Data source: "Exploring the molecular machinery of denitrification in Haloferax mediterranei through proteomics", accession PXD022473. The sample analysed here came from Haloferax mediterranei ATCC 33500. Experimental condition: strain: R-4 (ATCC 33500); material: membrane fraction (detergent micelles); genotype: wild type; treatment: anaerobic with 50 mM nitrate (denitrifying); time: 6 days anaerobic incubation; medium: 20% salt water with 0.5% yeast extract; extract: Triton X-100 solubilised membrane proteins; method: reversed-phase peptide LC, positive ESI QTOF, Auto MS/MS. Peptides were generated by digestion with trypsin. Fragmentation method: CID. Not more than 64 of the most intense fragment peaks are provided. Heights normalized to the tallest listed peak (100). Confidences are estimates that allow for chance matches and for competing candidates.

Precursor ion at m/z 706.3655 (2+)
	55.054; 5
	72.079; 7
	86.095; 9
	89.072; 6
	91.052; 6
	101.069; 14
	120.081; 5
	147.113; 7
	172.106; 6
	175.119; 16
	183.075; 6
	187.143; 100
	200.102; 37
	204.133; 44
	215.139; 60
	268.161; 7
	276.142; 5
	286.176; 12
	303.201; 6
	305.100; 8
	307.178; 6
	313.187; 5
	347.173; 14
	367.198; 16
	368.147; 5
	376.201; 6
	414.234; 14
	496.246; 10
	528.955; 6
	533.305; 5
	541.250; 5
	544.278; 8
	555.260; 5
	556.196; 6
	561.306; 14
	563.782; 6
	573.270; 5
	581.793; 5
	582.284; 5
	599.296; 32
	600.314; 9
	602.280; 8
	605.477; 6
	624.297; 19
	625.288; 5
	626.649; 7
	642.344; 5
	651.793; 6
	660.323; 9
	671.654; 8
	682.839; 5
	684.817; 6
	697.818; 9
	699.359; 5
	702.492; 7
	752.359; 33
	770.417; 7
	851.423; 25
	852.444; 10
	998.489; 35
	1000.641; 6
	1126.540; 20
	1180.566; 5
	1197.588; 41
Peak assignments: 147.113 (y1 +K); 204.133 (y2 +G); 367.198 (y3 +Y); 496.246 (y4 +E); 624.297 (y5 +Q); 752.359 (y6 +Q); 851.423 (y7 +V); 998.489 (y8 +F); 1126.540 (y9 +Q); 563.782 (y9++); 1197.588 (y10 +A); 599.296 (y10++); 215.139 (b2 +TI); 286.176 (b3 +A); 414.234 (b4 +Q); 561.306 (b5 +F); 555.260 (y9-NH3++); 1180.566 (y10-NH3); 268.161 (b3-H2O); 544.278 (b5-NH3); 770.417 (b7-H2O); 187.143 (a2); 533.305 (a5); 172.106 (int(AQ-CO)); 200.102 (int(AQ)); 313.187 (int(IAQ)); 347.173 (int(AQF)); 72.079 (imm V); 86.095 (imm L/I); 101.069 (imm Q); 120.081 (imm F)
Matches:
1. TIAQFVQQEYGK, high
Mods: none
Share of listed intensity explained: 74%
Neutral mass: 1410.716 Da